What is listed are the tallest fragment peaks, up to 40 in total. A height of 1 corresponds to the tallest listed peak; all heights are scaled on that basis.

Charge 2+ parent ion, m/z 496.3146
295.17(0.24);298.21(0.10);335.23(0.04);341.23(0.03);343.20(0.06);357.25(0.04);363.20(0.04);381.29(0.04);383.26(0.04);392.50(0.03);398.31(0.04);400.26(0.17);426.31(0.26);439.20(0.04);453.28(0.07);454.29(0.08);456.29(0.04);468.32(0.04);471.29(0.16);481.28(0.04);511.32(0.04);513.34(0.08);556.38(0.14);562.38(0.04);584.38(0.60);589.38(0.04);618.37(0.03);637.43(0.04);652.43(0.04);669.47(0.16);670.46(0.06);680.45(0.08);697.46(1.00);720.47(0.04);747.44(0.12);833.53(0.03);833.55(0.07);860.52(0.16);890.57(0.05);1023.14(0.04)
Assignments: 295.17 is y2+, 400.26 is b4+, 426.31 is LKAL internal, 453.28 is b5-H2O+, 471.29 is b5+, 556.38 is a6+, 584.38 is b6+, 669.47 is a7+, 697.46 is b7+, 720.47 is y6+, 833.55 is y7+, 860.52 is b8+, 890.57 is y8+
Assignment: TGLKALLYL (almost certain)
Bonds covered: 8 of 8; Precursor neutral mass: 990.615 Da; Order not fixed by the main ion series: none

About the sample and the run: Taxon: Mus musculus. The sample: material: plasma; extract: endogenous peptide extract. The experiment did not involve protease digestion of the sample. Mass spectrometer: timsTOF HT.